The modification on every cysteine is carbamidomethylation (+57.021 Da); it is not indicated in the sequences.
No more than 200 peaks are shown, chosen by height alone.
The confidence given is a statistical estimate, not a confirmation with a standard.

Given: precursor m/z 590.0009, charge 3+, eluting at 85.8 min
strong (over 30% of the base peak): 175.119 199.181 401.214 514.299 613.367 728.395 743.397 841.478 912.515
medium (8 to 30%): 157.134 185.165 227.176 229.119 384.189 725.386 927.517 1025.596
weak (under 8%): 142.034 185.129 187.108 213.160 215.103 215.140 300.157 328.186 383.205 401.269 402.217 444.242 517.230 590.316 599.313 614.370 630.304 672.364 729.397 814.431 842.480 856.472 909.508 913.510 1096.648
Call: ILTSEQALALDVIPER (prob. 75%); alternatively IITSEQALALDVIPER (prob. 25%)
The I/L forms fit the peaks equally well.
Measured neutral mass: 1766.981 Da
What each peak is (top candidate): 157.134 AL-CO internal; 175.119 y1; 185.129 AL internal; 185.165 VI-CO internal; 187.108 DV-CO internal; 199.181 a2; 213.160 VI internal; 215.103 DV internal; 215.140 LT internal; 227.176 b2; 229.119 LD internal; 300.157 ALD internal; 328.186 LDV internal; 383.205 y3-H2O; 384.189 y3-NH3; 401.214 y3; 402.217 y3 iso1; 514.299 y4; 613.367 y5; 614.370 y5 iso1; 672.364 b6; 725.386 b7-H2O; 728.395 y6; 729.397 y6 iso1; 743.397 b7; 841.478 y7; 842.480 y7 iso1; 856.472 b8; 909.508 b9-H2O; 912.515 y8; 913.510 y8 iso1; 927.517 b9; 1025.596 y9; 1096.648 y10

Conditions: Sample from Microbacterium sp. Proteins were separated by SDS-PAGE, gel bands were excised and digested with trypsin, and peptides were analysed by nanoLC-MS/MS with a 180-min gradient on a Q Exactive HF. Sample conditions: strain: HG3. The proteins were cleaved with trypsin. Source instrument: Q Exactive HF.